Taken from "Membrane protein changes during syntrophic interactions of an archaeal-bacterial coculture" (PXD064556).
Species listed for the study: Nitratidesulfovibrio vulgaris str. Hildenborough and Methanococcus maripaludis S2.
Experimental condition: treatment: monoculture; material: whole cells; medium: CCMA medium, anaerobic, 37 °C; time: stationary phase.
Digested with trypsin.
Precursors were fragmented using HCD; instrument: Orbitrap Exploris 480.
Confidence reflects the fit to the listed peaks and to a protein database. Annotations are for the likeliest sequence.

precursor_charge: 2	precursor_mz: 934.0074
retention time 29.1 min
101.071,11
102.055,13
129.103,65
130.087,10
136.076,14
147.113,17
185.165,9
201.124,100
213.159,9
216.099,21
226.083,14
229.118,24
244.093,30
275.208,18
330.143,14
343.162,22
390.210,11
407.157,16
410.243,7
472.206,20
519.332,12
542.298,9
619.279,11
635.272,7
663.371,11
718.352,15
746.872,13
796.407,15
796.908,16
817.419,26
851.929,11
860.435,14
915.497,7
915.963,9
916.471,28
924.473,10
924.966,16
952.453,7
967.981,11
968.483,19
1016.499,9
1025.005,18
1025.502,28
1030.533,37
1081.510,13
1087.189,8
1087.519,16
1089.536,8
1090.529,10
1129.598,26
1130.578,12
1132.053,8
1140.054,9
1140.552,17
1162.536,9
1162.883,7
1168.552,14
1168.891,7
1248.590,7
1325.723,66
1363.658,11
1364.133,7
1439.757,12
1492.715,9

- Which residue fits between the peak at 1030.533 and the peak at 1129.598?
  That is a gap of 99.065, so it matches valine (V) (residue mass 99.068).

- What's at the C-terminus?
  Arginine (R)

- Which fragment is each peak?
  m/z 1325.723: y13
m/z 1030.533: y10
m/z 916.471: y9
m/z 1129.598: y11
m/z 817.419: y8
m/z 216.099: GSA internal
m/z 718.352: y7
m/z 330.143: SQN internal
m/z 1439.757: y14
m/z 619.279: y6
m/z 663.371: y13 2+
m/z 390.210: y4
m/z 101.071: imm Q
m/z 542.298: b5
m/z 185.165: a2
m/z 213.159: b2
m/z 410.243: b4-H2O

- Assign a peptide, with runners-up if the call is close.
  IVSQNPVVNVVVNDGSAR
Conf.: confident

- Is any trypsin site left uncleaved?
  No.